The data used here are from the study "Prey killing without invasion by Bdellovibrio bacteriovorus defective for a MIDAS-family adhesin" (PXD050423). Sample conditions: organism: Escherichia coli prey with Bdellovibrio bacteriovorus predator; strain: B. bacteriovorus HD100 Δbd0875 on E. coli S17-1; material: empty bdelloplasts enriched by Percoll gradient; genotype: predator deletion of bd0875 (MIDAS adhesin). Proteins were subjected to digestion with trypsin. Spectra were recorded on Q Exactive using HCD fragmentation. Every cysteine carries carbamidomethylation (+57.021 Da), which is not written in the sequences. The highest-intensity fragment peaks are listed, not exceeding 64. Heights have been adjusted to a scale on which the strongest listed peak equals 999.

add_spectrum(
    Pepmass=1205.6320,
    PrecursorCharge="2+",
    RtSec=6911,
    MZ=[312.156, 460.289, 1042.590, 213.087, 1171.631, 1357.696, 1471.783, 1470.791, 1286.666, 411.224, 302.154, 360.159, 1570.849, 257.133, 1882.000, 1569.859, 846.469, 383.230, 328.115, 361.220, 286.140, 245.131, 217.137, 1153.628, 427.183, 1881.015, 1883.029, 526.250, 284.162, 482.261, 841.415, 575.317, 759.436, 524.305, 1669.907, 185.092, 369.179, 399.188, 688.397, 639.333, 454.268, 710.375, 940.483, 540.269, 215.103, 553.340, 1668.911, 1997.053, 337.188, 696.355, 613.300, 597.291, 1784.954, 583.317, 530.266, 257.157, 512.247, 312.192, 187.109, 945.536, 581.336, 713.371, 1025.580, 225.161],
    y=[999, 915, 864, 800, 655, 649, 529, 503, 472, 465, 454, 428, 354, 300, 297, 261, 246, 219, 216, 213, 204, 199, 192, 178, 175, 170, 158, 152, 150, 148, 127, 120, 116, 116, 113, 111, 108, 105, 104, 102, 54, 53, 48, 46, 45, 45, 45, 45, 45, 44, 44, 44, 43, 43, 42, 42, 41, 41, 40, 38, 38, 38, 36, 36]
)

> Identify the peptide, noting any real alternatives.
GLMLDPDVVIADEPVSALDVSVR
Match probability: 0.99
Other possibilities: none

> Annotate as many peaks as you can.
internal DP-28	185.092
internal VS	187.109
internal DP	213.087
internal DV	215.103
internal LM-28	217.137
internal LM	245.131
y2-17	257.157
internal PVS	284.162
b3	302.154
internal PDV	312.156
internal DPD	328.115
internal MLD	360.159
y3	361.220
internal PDVV	411.224
internal DPDV	427.183
y4	460.289
internal PDVVI	524.305
b5	530.266
y5	575.317
y6	688.397
y7	759.436
b8	841.415
y8	846.469
b9	940.483
y9	945.536
y10	1042.590
y11-18	1153.628
y11	1171.631
y12	1286.666
y13	1357.696
y14	1470.791
y14 M+1	1471.783
y15	1569.859
y15 M+1	1570.849
y16	1668.911
y18	1881.015

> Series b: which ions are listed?
b3, b5, b8 and b9.

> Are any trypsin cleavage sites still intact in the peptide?
It has none.

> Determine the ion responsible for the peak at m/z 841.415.
The m/z 841.415 peak is b8, meaning the first 8 residues (GLMLDPDV), charge 1+.

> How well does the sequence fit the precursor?
Calculated m/z: 1205.6303; error: +1.4 ppm.